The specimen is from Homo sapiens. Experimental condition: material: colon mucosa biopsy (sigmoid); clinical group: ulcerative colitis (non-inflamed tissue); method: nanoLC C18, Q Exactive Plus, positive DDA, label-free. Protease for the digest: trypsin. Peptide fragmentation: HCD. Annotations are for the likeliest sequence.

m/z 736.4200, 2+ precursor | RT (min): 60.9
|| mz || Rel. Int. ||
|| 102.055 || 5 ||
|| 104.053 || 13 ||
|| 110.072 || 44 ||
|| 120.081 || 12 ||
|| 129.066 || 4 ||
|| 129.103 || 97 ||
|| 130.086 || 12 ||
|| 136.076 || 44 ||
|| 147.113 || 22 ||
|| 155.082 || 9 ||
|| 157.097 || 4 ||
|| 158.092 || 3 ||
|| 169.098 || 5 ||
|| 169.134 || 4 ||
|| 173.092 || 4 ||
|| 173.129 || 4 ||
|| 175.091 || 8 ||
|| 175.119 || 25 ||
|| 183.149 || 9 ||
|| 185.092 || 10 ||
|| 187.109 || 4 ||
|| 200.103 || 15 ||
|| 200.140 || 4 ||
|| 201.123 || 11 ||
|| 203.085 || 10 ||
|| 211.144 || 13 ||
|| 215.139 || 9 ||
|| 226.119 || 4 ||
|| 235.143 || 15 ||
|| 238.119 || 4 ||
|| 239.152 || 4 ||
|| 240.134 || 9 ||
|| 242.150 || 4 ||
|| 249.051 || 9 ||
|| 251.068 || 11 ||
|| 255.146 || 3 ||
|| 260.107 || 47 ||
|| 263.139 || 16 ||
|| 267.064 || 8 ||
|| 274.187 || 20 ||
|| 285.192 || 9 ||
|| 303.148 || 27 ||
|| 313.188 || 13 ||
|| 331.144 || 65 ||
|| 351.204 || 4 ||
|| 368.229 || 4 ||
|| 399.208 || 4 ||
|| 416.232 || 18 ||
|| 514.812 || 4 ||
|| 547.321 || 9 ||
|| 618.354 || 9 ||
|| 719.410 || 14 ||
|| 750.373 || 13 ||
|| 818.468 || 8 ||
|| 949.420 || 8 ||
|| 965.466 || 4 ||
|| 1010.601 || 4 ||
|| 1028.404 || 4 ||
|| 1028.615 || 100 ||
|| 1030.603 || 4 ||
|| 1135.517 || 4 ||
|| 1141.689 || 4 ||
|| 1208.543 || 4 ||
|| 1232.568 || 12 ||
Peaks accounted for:
- y1+, 147.113
- y5+, 547.321
- y6+, 618.354
- y7+, 719.410
- y8+, 818.468
- y10+, 1028.615
- y10++, 514.812
- y11+, 1141.689
- b2+, 203.085
- b3+, 260.107
- b4+, 331.144
- y1-H2O+, 129.103
- y1-NH3+, 130.086
- y7-H2O++, 351.204
- y10-H2O+, 1010.601
- a2+, 175.091
- a4+, 303.148
- int(AGA), 200.103
- int(GAI), 242.150
- int(AGAI), 313.188
- imm(M), 104.053
Ranking:
* MAGAIPLVTAGSQKK - 0.99
Modifications: none
Mass error: +1.8 ppm
Explained intensity: 54%
Backbone bonds with an ion: 9 of 14
Protein: Quinone oxidoreductase PIG3 (TP53I3, Q53FA7)
Protein's organism: Homo sapiens